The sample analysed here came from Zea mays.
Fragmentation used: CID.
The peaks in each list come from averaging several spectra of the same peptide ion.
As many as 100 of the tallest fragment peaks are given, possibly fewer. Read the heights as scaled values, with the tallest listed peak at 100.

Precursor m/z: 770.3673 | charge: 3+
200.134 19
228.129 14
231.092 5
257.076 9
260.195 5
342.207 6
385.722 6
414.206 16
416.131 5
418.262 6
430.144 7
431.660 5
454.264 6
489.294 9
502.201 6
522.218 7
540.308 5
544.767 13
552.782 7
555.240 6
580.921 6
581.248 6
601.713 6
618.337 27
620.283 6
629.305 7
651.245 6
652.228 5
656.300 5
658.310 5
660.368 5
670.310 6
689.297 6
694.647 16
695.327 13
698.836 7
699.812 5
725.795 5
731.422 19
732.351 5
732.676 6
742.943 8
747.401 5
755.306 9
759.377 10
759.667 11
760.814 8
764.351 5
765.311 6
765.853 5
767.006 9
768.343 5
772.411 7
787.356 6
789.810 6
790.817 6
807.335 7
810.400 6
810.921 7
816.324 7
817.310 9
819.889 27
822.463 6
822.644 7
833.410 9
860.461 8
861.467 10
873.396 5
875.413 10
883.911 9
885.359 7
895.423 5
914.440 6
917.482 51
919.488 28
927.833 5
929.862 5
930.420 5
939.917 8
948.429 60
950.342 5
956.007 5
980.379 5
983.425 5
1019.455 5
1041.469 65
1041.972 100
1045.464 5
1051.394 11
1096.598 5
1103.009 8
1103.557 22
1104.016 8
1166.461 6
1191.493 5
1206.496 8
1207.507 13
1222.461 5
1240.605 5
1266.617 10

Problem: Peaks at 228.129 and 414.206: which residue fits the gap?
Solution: Delta = 186.077; match: tryptophan (W) (residue mass 186.079).

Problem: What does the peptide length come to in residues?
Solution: Its length is 19 residues.

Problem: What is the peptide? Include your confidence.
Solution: NLWEESHFYWGEIEAGTLK
Certainty: very strong

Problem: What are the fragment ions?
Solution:
  200.134 a2
  228.129 b2
  260.195 y2
  414.206 b3
  418.262 y4
  489.294 y5
  522.218 b8^2+
  618.337 y6
  694.647 y17^3+
  698.836 y12-NH3^2+
  731.422 y7
  732.351 y18^3+
  732.676 y18^3+ 13C
  764.351 precursor-H2O^3+
  789.810 b12^2+
  810.400 y14-H2O^2+
  860.461 y8
  875.413 y15-NH3^2+
  883.911 y15^2+
  917.482 y9
  939.917 y16-NH3^2+
  948.429 y16^2+
  1041.469 y17^2+
  1041.972 y17^2+ 13C
  1103.557 y10
  1206.496 b9
  1266.617 y11